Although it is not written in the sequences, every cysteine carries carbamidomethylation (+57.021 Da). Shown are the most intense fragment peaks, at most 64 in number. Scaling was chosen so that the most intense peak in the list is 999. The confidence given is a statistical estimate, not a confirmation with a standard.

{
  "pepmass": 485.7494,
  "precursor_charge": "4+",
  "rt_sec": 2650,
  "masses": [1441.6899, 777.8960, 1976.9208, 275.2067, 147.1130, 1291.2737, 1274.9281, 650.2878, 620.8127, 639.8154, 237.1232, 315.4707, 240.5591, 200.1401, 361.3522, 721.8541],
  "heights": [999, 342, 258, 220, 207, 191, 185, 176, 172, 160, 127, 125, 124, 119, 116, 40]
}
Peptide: ASNLLYTRNDVSESDKK [high]
PTMs: none
Chemical formula: C81H134N24O31
Calculated monoisotopic mass: 1938.9647 Da
Error: +2.0 ppm
Share of listed intensity explained: 54%
Bond coverage: 5 of 16
Peak annotations: 1441.6899 -> y_12; 777.8960 -> y_13++; 275.2067 -> y_2; 147.1130 -> y_1; 639.8154 -> y_11++

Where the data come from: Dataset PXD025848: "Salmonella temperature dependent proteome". In terms of species, the sample is from Salmonella enterica subsp. enterica serovar Typhimurium str. 14028S. Experimental condition: strain: 14028s (NCTC 12023); genotype: wild type; material: whole cell lysate; treatment: growth temperature 20 °C; medium: LB medium. The peptides come from proteins digested with trypsin. Spectra from Q Exactive.